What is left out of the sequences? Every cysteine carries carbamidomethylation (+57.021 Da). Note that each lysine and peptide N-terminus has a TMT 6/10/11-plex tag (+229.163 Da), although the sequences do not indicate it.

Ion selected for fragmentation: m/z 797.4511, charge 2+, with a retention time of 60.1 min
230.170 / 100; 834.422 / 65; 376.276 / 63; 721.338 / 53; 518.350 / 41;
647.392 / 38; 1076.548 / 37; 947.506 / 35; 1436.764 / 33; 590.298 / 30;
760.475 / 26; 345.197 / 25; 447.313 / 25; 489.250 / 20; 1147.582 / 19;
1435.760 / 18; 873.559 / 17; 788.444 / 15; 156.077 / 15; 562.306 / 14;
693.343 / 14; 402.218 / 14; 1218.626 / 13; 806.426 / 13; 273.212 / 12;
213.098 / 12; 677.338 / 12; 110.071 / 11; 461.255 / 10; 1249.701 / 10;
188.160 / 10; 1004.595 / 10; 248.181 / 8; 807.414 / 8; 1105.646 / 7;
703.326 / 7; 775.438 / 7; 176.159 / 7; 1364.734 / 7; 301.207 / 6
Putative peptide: DGSTMLIEAAK
Confidence: firm, 99%
Mods: only the fixed ones
Formula: C63[13C]8H122N14[15N]2O22S
Monoisotopic mass: 1592.8849 Da
Bond coverage: 10 of 10
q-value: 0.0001
Order not shown by the fragments: none
Explained peaks:
376.276: y1
447.313: y2
518.350: y3
647.392: y4
760.475: y5
873.559: y6
1004.595: y7
1105.646: y8
1249.701: y10
345.197: b1
402.218: b2
489.250: b3
590.298: b4
721.338: b5
834.422: b6
947.506: b7
1076.548: b8
1147.582: b9
1218.626: b10
703.326: b5-H2O
461.255: a3
562.306: a4
693.343: a5
806.426: a6
788.444: precursor-H2O++
230.170: whole tag

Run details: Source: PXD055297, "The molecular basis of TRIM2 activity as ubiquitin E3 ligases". The study covers Homo sapiens and Mus musculus. The sample: method: TMT isobaric labelling, high pH reversed-phase fractionation, nanoLC-MS/MS DDA; fraction: fraction 11. The protein sample was treated with trypsin for digestion. The fragments were produced by HCD.